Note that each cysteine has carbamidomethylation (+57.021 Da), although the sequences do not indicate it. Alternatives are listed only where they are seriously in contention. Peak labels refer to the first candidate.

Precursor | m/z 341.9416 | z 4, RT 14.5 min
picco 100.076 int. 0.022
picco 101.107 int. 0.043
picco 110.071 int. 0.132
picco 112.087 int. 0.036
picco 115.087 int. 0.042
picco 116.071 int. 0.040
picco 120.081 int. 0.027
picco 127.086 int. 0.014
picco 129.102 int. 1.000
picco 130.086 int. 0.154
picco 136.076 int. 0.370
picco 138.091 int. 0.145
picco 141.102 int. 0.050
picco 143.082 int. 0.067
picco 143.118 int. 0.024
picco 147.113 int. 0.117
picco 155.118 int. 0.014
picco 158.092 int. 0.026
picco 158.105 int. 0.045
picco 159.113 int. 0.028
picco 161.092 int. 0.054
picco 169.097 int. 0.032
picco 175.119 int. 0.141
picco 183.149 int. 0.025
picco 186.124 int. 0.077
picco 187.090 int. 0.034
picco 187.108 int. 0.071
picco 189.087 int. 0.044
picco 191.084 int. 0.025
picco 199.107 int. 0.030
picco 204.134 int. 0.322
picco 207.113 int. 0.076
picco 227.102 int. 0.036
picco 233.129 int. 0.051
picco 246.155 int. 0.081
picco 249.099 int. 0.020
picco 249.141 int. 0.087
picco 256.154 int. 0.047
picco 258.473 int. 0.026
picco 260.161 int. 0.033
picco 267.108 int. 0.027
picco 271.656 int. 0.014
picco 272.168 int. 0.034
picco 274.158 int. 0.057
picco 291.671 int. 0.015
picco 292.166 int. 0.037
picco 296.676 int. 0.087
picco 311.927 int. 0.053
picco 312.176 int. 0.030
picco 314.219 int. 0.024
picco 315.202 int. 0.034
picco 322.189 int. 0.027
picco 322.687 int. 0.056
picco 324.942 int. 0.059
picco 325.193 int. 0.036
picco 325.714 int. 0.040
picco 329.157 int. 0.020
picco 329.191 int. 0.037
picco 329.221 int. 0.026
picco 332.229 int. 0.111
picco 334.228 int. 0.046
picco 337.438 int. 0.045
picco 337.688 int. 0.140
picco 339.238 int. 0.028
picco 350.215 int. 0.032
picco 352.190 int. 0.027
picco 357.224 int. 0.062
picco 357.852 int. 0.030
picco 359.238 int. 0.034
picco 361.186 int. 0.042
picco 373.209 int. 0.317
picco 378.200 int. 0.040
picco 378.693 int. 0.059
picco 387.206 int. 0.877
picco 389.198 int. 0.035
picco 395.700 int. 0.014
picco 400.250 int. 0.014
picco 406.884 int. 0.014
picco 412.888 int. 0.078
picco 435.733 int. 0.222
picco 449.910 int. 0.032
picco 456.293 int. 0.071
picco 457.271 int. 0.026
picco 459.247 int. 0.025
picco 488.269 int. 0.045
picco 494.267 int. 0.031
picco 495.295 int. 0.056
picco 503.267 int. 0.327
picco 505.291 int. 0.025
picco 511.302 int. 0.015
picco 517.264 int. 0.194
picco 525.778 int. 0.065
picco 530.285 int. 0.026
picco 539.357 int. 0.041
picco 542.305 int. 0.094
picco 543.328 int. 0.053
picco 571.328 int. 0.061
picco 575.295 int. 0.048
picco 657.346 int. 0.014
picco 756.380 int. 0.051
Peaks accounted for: 101.107 -> K immonium, 112.087 -> R-NH3 immonium, 129.102 -> y1-H2O, 130.086 -> y1-NH3, 136.076 -> Y immonium, 147.113 -> y1, 158.105 -> y3-NH3++, 186.124 -> y2-H2O, 187.108 -> y2-NH3, 199.107 -> int. PE-CO, 204.134 -> y2, 207.113 -> a2, 227.102 -> int. PE, 258.473 -> b6+++, 274.158 -> b4++, 292.166 -> int. YK, 296.676 -> y5++, 314.219 -> y3-H2O, 315.202 -> y3-NH3, 322.687 -> b5++, 332.229 -> y3, 337.438 -> parent-H2O++++, 337.688 -> parent-NH3++++, 352.190 -> y6-H2O++, 378.200 -> b6-H2O++, 378.693 -> b6-NH3++, 387.206 -> b6++, 406.884 -> b10+++, 435.733 -> b7++, 495.295 -> y4, 517.264 -> b8++, 530.285 -> b4-NH3, 756.380 -> b6-NH3
Candidate: AYRRPEPYKGK
Confidence: 0.99
Other possibilities: none in contention
PTMs: none | Elemental formula: C62H97N19O16 | Theoretical neutral mass: 1363.7361 Da | Mass error: +0.9 ppm | Bonds covered: 7 of 10 | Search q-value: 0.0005 | Precursor neutral mass: 1363.737 Da | Order not fixed by the main ion series: A1-R4

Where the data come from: Sample details: method: data-dependent acquisition. The peptides come from proteins digested with trypsin. How were the ions fragmented? By HCD.